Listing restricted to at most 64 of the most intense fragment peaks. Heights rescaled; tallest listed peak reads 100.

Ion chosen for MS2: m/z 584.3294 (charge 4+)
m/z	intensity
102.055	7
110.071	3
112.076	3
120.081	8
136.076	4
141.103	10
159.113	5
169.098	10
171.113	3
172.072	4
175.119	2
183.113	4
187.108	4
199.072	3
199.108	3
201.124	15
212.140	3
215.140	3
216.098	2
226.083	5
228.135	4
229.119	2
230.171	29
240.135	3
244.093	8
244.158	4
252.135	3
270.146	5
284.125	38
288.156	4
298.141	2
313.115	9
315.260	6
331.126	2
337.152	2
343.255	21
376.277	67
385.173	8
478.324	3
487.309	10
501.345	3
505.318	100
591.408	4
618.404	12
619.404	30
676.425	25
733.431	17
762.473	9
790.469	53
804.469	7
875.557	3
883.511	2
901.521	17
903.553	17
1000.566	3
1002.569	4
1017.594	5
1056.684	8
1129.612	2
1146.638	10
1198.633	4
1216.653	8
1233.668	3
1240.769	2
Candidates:
1) (tmt)-LYIGNLNESVTPADLEK(tmt) (confidence 99%)
Mods: a TMT 6/10/11-plex tag on the N-terminus and a TMT 6/10/11-plex tag on K17
Theoretical neutral mass: 2333.2884 Da
Error: +0.0 ppm
Share of listed intensity explained: 93%
Backbone bonds with an ion: 15 of 16
Source protein: Insulin-like growth factor 2 mRNA-binding protein 1 (IGF2BP1, Q9NZI8)
Location: 4-20
Neutral mass: 2333.288 Da
Ions assigned: 376.277 y1; 505.318 y2; 618.404 y3; 733.431 y4; 804.469 y5; 901.521 y6; 1002.569 y7; 343.255 b1; 619.404 b3; 676.425 b4; 790.469 b5; 903.553 b6; 1017.594 b7; 1146.638 b8; 1233.668 b9; 487.309 y2-H2O; 244.158 y2-H2O++; 883.511 y6-H2O; 1000.566 b7-NH3; 1129.612 b8-NH3; 1216.653 b9-NH3; 315.260 a1; 478.324 a2; 591.408 a3; 762.473 a5; 875.557 a6; 141.103 int(PA-CO); 159.113 int(SV-CO); 169.098 int(PA); 171.113 int(IG); 172.072 int(GN); 183.113 int(VT-H2O); 187.108 int(SV); 199.108 int(TP); 201.124 int(VT); 216.098 int(NE-CO); 226.083 int(NE-H2O); 228.135 int(NL); 229.119 int(DL); 244.093 int(NE); 252.135 int(TPA-H2O); 270.146 int(TPA); 284.125 int(PAD); 288.156 int(SVT); 313.115 int(NES-H2O); 331.126 int(NES); 385.173 int(TPAD); 102.055 imm. E; 136.076 imm. Y; 230.171 intact tag

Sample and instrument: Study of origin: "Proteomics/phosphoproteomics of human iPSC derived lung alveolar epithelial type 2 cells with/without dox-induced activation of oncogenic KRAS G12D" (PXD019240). Sample: Homo sapiens. The sample: strain: iPSC line with NKX2-1 GFP and SFTPC tdTomato reporters; material: iPSC-derived alveolar epithelial type 2 cells; genotype: doxycycline-inducible KRAS G12D in AAVS1; extract: whole proteome; tmt mix: doxycycline vs vehicle. Proteins were digested with trypsin. Run on Q Exactive HF-X. Multiply charged fragments may be listed at their singly charged m/z, since the data were charge-deconvoluted.